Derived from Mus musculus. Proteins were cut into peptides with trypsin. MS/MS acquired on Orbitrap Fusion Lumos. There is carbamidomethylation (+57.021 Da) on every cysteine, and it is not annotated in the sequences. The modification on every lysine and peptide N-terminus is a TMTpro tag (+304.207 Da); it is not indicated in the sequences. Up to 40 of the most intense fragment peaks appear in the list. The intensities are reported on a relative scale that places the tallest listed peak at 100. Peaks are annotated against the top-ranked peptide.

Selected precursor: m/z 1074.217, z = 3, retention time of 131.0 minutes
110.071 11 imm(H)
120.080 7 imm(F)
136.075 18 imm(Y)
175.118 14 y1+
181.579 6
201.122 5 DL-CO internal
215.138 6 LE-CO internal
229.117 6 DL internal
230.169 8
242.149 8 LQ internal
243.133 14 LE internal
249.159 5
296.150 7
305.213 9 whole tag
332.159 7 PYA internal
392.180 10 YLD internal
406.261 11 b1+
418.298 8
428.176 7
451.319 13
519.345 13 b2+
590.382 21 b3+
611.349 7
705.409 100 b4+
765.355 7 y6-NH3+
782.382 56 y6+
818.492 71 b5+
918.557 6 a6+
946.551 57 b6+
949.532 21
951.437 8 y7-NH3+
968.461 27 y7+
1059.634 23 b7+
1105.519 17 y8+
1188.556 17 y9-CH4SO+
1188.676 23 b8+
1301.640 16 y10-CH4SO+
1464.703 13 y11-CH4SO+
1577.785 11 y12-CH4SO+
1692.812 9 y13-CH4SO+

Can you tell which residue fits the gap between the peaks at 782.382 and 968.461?
That is a gap of 186.079, so it matches tryptophan (W) (residue mass 186.079).

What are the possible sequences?
TLADLQLEYLDLYLM(+15.99)HWPYAFER [0.99]

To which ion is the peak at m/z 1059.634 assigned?
m/z 1059.634 is due to b7+, that is, the first 7 residues (TLADLQL), charge 1+.

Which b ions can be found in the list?
b1, b2, b3, b4, b5, b6, b7 and b8.

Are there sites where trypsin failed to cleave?
There are none.